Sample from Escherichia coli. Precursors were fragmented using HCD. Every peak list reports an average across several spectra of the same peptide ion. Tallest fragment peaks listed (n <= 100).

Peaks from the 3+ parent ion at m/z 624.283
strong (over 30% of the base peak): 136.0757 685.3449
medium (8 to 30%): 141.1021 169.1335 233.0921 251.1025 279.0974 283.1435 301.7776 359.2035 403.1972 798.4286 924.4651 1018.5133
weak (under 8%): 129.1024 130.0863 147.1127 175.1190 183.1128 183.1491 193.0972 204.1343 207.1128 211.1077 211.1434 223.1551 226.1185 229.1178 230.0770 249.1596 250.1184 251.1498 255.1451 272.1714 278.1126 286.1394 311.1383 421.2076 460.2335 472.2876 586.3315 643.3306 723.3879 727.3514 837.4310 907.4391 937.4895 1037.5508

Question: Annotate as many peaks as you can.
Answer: 136.0757 [imm(Y)], 175.1190 [y1], 230.0770 [internal DN], 250.1184 [internal NY-CO], 251.1025 [a2], 255.1451 [y2-NH3], 272.1714 [y2], 278.1126 [internal NY], 279.0974 [b2], 359.2035 [y3], 472.2876 [y4], 586.3315 [y5], 723.3879 [y6], 837.4310 [y7], 907.4391 [y8-NH3], 924.4651 [y8], 1037.5508 [y9]

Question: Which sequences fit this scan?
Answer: YDYDNYLSNHNISPR (very high, 99%)

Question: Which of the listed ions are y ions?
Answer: y1, y2, y3, y4, y5, y6, y7, y8 and y9.

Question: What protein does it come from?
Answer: Uncharacterized protein YddB (yddB, P31827), residues 472 to 486.